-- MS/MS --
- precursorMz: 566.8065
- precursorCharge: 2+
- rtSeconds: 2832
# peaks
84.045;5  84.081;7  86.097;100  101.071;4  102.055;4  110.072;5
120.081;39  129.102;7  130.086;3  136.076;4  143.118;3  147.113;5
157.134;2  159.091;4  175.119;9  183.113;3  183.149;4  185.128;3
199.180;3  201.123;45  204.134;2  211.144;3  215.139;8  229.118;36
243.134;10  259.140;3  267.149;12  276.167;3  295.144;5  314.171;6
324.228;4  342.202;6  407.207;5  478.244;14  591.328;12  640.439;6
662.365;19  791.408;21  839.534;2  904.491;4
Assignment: DLIEAIAMTR (99%)
Mods: none
Formula: C48H85N13O16S
Calculated monoisotopic mass: 1131.5958 Da
Error: +2.3 ppm
Organism: Aliivibrio salmonicida
Stretches of unproven order: D1-L2
Fragment ions: 86.097: Imm-L/I | 201.123: a2 | 229.118: b2 | 791.408: y7 | 662.365: y6 | 478.244: y4 | 591.328: y5 | 243.134: IE internal | 175.119: y1 | 215.139: IE-CO internal | 342.202: b3 | 314.171: IEA internal | 84.045: Imm-E-H2O | 407.207: y3 | 904.491: y8 | 102.055: Imm-E | 276.167: y2 | 259.140: y2-NH3 | 185.128: AI internal | 157.134: AI-CO internal

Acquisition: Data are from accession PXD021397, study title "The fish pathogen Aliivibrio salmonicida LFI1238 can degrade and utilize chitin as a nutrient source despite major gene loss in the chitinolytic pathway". The sample under study is from Aliivibrio salmonicida LFI1238. Experimental condition: strain: LFI1238; medium: minimal medium with 1% beta-chitin as sole carbon source; time: mid-exponential phase. Digestion of the proteins employed trypsin. Recorded with HCD fragmentation (instrument: Q Exactive).